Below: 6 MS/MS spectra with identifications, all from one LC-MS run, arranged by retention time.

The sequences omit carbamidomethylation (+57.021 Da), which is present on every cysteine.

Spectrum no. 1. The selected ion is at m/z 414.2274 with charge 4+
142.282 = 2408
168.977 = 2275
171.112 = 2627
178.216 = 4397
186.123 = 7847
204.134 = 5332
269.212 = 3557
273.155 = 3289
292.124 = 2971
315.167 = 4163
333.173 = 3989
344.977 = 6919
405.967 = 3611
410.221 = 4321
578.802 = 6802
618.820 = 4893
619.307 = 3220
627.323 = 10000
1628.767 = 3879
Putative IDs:
1. KSGKPPLQNNEKEGK | highly likely
Interpreted peaks: y2-H2O (186.123), y2 (204.134), b3 (273.155), y3-H2O (315.167), y3 (333.173), y10²⁺ (578.802), y11-NH3²⁺ (618.820), y11²⁺ (627.323)

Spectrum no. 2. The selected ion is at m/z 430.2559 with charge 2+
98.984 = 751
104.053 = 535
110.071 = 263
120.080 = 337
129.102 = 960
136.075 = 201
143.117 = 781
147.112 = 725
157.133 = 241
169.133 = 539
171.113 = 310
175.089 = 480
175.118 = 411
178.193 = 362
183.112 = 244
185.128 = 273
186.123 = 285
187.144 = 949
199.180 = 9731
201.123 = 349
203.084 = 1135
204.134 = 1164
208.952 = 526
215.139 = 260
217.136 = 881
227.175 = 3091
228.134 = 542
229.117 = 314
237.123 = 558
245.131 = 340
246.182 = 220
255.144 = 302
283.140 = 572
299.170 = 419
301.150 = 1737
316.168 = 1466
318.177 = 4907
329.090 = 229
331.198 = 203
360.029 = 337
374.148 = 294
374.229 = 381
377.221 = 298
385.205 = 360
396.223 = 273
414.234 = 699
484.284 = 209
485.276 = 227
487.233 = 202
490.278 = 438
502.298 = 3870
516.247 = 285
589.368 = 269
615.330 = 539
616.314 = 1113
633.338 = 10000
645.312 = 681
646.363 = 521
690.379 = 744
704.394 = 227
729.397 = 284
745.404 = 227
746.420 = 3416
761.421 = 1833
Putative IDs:
1. ILMAINGK | almost certain
Interpreted peaks: imm. M (104.053), y1-H2O (129.102), y1 (147.112), internal AI-CO (157.133), internal MA-CO (175.089), internal AI (185.128), y2-H2O (186.123), a2 (199.180), internal MA (203.084), y2 (204.134), internal LM-CO (217.136), b2 (227.175), internal IN (228.134), internal LM (245.131), internal AIN (299.170), y3-NH3 (301.150), internal LMA (316.168), y3 (318.177), y4-NH3 (414.234), y5-NH3 (485.276), y5 (502.298), y6-NH3 (616.314), y6 (633.338), y7-NH3 (729.397), y7 (746.420)

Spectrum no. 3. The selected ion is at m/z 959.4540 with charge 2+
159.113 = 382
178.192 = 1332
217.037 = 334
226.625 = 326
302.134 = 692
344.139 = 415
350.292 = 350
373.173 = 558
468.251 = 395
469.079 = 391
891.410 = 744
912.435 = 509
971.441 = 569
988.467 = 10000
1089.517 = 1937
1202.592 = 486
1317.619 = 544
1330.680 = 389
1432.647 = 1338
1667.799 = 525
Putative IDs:
1. SVDALDDLTPPSTAESGSR | highly likely
Interpreted peaks: a2 (159.113), b3 (302.134), b4 (373.173), b5-H2O (468.251), y9 (891.410), b9-H2O (912.435), y10-NH3 (971.441), y10 (988.467), y11 (1089.517), y12 (1202.592), y13 (1317.619), y14 (1432.647)

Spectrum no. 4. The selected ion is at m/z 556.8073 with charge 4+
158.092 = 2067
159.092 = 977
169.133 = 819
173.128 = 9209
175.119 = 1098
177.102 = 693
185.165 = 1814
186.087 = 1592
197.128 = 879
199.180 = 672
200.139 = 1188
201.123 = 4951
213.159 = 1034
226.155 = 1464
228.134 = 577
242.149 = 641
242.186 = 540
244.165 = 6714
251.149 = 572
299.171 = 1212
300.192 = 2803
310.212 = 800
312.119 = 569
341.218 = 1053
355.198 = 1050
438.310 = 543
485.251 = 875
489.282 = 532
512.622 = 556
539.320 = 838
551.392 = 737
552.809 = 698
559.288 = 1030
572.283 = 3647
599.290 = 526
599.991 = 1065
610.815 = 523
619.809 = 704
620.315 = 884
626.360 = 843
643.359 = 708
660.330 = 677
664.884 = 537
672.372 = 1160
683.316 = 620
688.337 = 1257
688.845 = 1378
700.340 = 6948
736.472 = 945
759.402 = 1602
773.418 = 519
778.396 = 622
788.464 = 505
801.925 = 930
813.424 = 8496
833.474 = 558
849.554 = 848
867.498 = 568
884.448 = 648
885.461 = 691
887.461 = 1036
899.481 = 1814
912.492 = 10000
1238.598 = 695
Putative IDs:
1. NAIKPVLIHLDNHSLWEPK | almost certain
Interpreted peaks: a2 (158.092), imm. W (159.092), b2 (186.087), y2-H2O (226.155), y2 (244.165), b3 (299.171), internal PVL (310.212), y3-H2O (355.198), internal IKPV (438.310), b13³⁺ (489.282), y4 (559.288), y15³⁺ (599.991), y10-H2O²⁺ (610.815), y10²⁺ (619.809), y10²⁺ M+1 (620.315), b12²⁺ (664.884), y5 (672.372), y11²⁺ (688.337), y11²⁺ M+1 (688.845), b7 (736.472), y6 (759.402), b15²⁺ (833.474), b8 (849.554), y15²⁺ (899.481), y10 (1238.598)

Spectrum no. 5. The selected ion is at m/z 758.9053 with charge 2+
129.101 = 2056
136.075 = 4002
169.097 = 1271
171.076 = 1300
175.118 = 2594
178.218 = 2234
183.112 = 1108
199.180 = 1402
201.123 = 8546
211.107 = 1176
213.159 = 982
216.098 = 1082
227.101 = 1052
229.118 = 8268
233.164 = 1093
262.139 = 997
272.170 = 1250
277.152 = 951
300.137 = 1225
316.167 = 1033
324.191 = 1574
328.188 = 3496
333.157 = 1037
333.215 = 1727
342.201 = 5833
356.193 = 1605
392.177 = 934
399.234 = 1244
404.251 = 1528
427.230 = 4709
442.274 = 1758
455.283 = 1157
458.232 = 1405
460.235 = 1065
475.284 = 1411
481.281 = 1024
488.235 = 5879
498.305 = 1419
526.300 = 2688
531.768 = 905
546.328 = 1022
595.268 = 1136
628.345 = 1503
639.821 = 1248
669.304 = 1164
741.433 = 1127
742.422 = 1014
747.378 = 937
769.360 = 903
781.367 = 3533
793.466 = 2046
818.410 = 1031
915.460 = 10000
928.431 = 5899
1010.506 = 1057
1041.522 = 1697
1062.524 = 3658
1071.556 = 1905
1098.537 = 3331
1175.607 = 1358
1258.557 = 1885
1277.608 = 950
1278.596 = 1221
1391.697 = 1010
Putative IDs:
1. EVLLFPAMKPEDK | almost certain
Interpreted peaks: y1-H2O (129.101), a2 (201.123), b2-H2O (211.107), b2 (229.118), y2 (262.139), internal PAM (300.137), internal FPA (316.167), b3-H2O (324.191), b3 (342.201), b4 (455.283), y8²⁺ (458.232), y4 (488.235), y9²⁺ (531.768), b11²⁺ (628.345), y6 (747.378), y7 (818.410), y8 (915.460), y9 (1062.524), y10 (1175.607)

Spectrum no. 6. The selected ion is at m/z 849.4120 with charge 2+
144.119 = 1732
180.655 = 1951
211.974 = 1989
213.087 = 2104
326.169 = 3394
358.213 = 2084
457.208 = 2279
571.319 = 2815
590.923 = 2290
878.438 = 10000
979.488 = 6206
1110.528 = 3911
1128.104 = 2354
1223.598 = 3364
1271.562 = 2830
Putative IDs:
1. ETIMLMTPGSFLSDR | highly likely
Interpreted peaks: b2-H2O (213.087), b3-H2O (326.169), internal IML (358.213), b4-H2O (457.208), y8 (878.438), y9 (979.488), y10 (1110.528), y11 (1223.598)

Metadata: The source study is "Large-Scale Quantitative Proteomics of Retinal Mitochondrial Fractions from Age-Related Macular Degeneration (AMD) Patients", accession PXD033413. The sample originates from Homo sapiens. Digestion: trypsin. MS used: Orbitrap Fusion Lumos.